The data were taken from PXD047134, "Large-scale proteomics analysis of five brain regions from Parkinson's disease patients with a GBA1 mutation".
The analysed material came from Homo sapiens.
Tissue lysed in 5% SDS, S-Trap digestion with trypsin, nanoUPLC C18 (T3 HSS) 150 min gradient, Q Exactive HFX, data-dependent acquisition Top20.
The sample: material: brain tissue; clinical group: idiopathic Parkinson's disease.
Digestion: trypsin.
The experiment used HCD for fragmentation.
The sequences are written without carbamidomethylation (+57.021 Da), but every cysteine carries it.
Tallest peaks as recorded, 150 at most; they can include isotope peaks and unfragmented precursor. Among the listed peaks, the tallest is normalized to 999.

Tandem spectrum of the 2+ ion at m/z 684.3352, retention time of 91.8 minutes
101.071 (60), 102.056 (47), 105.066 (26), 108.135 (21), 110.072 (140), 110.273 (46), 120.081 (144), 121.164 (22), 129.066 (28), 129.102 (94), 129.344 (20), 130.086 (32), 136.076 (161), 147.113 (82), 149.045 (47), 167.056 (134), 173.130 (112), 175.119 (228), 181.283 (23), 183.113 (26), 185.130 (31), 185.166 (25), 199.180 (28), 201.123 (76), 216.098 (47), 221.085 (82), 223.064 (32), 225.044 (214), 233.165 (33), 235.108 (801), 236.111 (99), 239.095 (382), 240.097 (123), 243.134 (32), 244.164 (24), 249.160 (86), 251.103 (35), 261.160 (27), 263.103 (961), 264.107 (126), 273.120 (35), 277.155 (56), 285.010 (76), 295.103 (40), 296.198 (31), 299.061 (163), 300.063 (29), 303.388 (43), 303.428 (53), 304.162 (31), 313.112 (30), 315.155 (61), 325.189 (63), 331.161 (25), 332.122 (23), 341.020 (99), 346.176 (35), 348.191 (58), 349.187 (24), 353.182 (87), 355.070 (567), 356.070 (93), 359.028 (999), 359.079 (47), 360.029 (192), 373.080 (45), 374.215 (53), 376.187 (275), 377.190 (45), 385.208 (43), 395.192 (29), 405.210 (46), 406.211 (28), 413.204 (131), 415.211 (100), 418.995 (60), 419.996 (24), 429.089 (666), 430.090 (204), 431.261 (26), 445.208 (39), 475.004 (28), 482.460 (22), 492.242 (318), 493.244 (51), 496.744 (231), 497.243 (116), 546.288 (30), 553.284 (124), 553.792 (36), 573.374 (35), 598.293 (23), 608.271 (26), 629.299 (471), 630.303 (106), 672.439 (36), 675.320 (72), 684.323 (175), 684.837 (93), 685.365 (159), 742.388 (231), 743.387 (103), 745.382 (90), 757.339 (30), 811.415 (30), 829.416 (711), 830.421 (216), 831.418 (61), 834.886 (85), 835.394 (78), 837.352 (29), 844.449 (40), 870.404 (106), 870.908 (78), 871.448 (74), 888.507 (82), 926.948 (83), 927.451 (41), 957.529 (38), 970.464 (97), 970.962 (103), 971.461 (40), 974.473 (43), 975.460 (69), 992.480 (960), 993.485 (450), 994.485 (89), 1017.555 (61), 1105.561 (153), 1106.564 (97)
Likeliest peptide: DFIYSLHSTER
Reliability: 99%
Monoisotopic mass: 1366.6517 Da
Precursor error: +3.0 ppm
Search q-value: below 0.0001
Protein match: Transmembrane protein 65 (TMEM65, Q6PI78)
Protein positions: 74-84
Species: Homo sapiens
Precursor neutral mass: 1366.656 Da
Order not fixed by the main ion series: D1-F2
Peak labels:
- 102.056: imm E
- 110.072: imm H
- 120.081: imm F
- 136.076: imm Y
- 173.130: SL-CO internal
- 175.119: y1
- 183.113: SL-H2O internal
- 201.123: SL internal
- 233.165: FI-CO internal
- 235.108: a2
- 236.111: a2 isotope
- 249.160: IY-CO internal
- 251.103: YS internal
- 261.160: FI internal
- 263.103: b2
- 264.107: b2 isotope
- 277.155: IY internal
- 304.162: y2
- 315.155: y5++
- 348.191: a3
- 376.187: b3
- 377.190: b3 isotope
- 405.210: y3
- 415.211: y7++
- 492.242: y4
- 493.244: y4 isotope
- 496.744: y8++
- 497.243: y8++ isotope
- 553.284: y9++
- 608.271: b5-H2O
- 629.299: y5
- 630.303: y5 isotope
- 742.388: y6
- 743.387: y6 isotope
- 811.415: y7-H2O
- 829.416: y7
- 830.421: y7 isotope
- 831.418: y7 2nd isotope
- 974.473: y8-H2O
- 975.460: y8-NH3
- 992.480: y8
- 993.485: y8 isotope
- 994.485: y8 2nd isotope
- 1105.561: y9
- 1106.564: y9 isotope